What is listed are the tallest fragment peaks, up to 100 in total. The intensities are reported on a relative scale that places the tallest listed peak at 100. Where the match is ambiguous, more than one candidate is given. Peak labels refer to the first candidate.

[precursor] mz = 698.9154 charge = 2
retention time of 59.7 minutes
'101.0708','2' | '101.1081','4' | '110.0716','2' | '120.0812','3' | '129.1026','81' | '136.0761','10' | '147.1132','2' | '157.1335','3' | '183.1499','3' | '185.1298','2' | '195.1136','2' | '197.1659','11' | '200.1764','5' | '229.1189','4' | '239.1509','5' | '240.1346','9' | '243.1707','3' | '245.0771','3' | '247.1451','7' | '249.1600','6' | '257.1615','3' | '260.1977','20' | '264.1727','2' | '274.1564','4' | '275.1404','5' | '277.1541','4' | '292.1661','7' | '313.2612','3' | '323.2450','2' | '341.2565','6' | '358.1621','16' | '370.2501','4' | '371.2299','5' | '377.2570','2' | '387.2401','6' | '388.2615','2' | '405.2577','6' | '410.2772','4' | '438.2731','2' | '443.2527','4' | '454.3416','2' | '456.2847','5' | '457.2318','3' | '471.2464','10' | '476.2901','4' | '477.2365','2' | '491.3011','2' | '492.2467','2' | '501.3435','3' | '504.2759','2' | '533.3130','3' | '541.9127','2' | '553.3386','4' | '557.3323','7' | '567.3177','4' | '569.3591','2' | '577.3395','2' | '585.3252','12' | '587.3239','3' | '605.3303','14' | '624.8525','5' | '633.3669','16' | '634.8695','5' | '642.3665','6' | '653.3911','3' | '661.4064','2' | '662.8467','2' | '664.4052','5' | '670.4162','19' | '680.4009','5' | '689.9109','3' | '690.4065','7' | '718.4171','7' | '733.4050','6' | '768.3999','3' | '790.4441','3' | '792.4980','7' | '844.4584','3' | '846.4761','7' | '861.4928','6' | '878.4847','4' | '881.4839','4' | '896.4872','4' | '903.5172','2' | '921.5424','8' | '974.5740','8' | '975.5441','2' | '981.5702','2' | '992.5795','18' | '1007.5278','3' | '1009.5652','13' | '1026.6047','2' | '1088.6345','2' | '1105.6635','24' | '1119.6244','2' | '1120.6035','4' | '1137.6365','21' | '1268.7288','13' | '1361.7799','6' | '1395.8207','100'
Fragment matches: 260.1977 y2+, 388.2615 y3+, 501.3435 y4+, 664.4052 y5+, 792.4980 y6+, 921.5424 y7+, 992.5795 y8+, 1105.6635 y9+, 553.3386 y9++, 1268.7288 y10+, 634.8695 y10++, 292.1661 b2+, 405.2577 b3+, 476.2901 b4+, 605.3303 b5+, 896.4872 b7+, 1009.5652 b8+, 1137.6365 b9+, 633.3669 b10++, 243.1707 y2-NH3+, 371.2299 y3-NH3+, 974.5740 y8-H2O+, 975.5441 y8-NH3+, 1088.6345 y9-NH3+, 274.1564 b2-H2O+, 275.1404 b2-NH3+, 387.2401 b3-H2O+, 587.3239 b5-H2O+, 878.4847 b7-H2O+, 1119.6244 b9-H2O+, 1120.6035 b9-NH3+, 624.8525 b10-NH3++, 101.1081 a1+, 264.1727 a2+, 377.2570 a3+, 577.3395 a5+, 689.9109 parent-H2O++, 690.4065 parent-NH3++, 477.2365 internal YLAE, 492.2467 internal AEKY, 533.3130 internal KYLQ, 101.0708 Q immonium, 136.0761 Y immonium
Peptide call: KYLAEKYLQKL
Probability: 99%
Not ruled out: -
Modifications: none
Chemical formula: C67H109N15O17
Calculated mass: 1395.8126 Da
Precursor error: +2.6 ppm
Intensity explained: 40%
Bond coverage: 10 of 10
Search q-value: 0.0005
Source protein: Ras-related protein Rab-23 (RAB23, Q9ULC3)
Location: 163-173
Species: Homo sapiens
Observed mass: 1395.816 Da
Residues the ladder does not order: none

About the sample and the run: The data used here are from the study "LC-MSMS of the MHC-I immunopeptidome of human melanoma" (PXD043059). organism=Homo sapiens. Recorded for this sample: extract: MHC class I immunoprecipitated peptides. Digestion protocol: none (no protease). The instrument in this experiment was orbitrap.